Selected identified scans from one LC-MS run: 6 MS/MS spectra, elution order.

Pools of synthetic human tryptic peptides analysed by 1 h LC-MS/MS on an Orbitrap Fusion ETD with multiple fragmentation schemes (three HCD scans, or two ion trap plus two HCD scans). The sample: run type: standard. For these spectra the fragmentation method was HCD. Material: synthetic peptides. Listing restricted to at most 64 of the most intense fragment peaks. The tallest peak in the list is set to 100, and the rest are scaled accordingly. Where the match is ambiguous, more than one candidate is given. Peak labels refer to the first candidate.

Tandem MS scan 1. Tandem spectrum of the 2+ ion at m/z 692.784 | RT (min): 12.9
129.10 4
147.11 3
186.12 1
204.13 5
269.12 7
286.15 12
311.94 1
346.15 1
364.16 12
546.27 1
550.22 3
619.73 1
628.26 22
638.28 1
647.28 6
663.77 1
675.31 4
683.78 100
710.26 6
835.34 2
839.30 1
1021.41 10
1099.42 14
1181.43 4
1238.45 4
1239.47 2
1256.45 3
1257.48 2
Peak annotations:
y1 +K	147.11
y2 +G	204.13
y3 +C[+57.0215]	364.16
y6 +C[+57.0215]GE	710.26
y7 +E	839.30
y9 +PY	1099.42
y9 2+	550.22
y10 2+ +R	628.26
b2 +ER	286.15
b4 +PY	546.27
b5 +E	675.31
b6 +C[+57.0215]	835.34
b8 +GE	1021.41
b9 +C[+57.0215]	1181.43
b10 +G	1238.45
b10 2+	619.73
y1-H2O	129.10
y2-H2O	186.12
y3-H2O	346.15
b2-NH3	269.12
precursor-H2O 2+	683.78
First choice: ERPYEC[+57.0215]GEC[+57.0215]GK, probability 99%

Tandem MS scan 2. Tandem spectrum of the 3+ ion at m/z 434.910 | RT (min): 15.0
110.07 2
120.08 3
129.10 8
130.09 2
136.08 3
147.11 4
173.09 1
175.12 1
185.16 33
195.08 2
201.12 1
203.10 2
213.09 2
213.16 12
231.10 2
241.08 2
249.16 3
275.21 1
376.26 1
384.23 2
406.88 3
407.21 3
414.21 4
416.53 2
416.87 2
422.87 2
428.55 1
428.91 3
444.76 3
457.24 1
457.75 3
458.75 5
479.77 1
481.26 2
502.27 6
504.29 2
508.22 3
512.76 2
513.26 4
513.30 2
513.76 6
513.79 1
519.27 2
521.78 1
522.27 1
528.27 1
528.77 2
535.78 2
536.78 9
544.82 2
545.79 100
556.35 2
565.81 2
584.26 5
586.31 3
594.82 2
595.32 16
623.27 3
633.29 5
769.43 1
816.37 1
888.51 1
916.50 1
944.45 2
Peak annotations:
y1 +K	147.11
y2 +K	275.21
y3 +T	376.26
y6 +QQH	769.43
y7 +F	916.50
y7 2+	458.75
y8 2+ +S	502.27
y9 2+ +S	545.79
y10 2+ +V	595.32
b2 +LV	213.16
y1-H2O	129.10
y1-NH3	130.09
y9-H2O 2+	536.78
y10-H2O 2+	586.31
a2	185.16
precursor-H2O 3+	428.91
Imm-H	110.07
Imm-F	120.08
First choice: LVSSFQQHTKK, probability 99%

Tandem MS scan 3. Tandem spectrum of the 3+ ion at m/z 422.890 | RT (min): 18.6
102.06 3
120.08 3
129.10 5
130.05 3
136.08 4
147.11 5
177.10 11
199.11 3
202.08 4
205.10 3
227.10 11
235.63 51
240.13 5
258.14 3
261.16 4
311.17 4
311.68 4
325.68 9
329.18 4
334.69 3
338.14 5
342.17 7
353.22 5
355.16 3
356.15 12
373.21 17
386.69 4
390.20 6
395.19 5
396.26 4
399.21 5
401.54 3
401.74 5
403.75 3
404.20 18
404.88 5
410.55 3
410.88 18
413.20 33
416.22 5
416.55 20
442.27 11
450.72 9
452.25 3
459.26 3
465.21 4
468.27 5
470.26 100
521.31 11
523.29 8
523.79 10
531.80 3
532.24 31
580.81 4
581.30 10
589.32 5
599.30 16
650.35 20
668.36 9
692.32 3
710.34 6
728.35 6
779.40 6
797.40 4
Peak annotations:
y1 +K	147.11
y3 +PE	373.21
y4 +P	470.26
y4 2+	235.63
y5 +E	599.30
y6 +E	728.35
y7 2+ +P	413.20
b2 +EK	258.14
b4 +LA	442.27
b6 +PE	668.36
b6 2+	334.69
b7 +E	797.40
b7 2+	399.21
y1-H2O	129.10
y4-H2O	452.25
y5-H2O	581.30
y6-H2O	710.34
y7-H2O 2+	404.20
b2-H2O	240.13
b3-H2O	353.22
b5-H2O	521.31
b5-H2O 2+	261.16
b6-H2O	650.35
b6-H2O 2+	325.68
b7-H2O	779.40
b7-H2O 2+	390.20
a1	102.06
internal PE-CO	199.11
internal PE	227.10
internal PEE-H2O	338.14
internal PEE	356.15
First choice: EKLAPEEPPEK, probability 99%

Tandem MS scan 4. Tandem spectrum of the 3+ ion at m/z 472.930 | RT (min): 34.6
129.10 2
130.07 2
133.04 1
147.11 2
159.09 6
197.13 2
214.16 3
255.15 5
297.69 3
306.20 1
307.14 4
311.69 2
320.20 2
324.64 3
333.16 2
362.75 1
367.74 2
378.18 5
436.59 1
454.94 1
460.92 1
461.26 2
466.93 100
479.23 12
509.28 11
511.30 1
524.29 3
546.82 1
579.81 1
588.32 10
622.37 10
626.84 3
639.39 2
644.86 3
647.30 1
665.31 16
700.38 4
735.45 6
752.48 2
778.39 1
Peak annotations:
y1 +K	147.11
y2 +C[+57.0215]	307.14
y3 +A	378.18
y4 +T	479.23
y5 +W	665.31
y5 2+	333.16
y6 +L	778.39
y8 2+ +RL	524.29
y9 2+ +Q	588.32
y10 2+ +L	644.86
b5	639.39
b5 2+	320.20
b6 +L	752.48
y1-H2O	129.10
y5-H2O	647.30
y5-NH3 2+	324.64
y9-NH3 2+	579.81
b4-NH3	509.28
b4-NH3 2+	255.15
b5-NH3	622.37
b5-NH3 2+	311.69
b6-NH3	735.45
b6-H2O 2+	367.74
b8-H2O 2+	511.30
b9-H2O 2+	546.82
a2	214.16
precursor-H2O 3+	466.93
Imm-C(cam)	133.04
Imm-W	159.09
First choice: QLQRLLWTAC[+57.0215]K, probability 99%

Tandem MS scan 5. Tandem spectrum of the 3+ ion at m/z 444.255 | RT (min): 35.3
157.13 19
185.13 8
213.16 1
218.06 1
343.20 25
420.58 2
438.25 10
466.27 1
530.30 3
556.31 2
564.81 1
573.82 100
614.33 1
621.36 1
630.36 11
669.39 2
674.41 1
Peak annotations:
y7 2+	466.27
y8 2+ +Q	530.30
y9 2+ +S	573.82
y10 2+ +L	630.36
y10 3+	420.58
b2 +AL	185.13
y9-H2O 2+	564.81
y10-H2O 2+	621.36
a2	157.13
precursor-H2O 3+	438.25
First choice: ALSQLRELC[+57.0215]LK, probability 99%

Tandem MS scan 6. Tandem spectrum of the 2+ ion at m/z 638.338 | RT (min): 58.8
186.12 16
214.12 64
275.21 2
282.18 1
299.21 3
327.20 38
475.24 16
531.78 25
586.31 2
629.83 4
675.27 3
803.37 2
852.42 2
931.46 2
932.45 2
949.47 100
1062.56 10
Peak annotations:
y2 +KK	275.21
y7	852.42
y8 +P	949.47
y8 2+	475.24
y9 +I	1062.56
y9 2+	531.78
b2 +NV	214.12
b3 +I	327.20
y8-H2O	931.46
y8-NH3	932.45
a2	186.12
a3	299.21
precursor-NH3 2+	629.83
internal PSFNND	675.27
First choice: NVIPSFNNDKK, probability 90%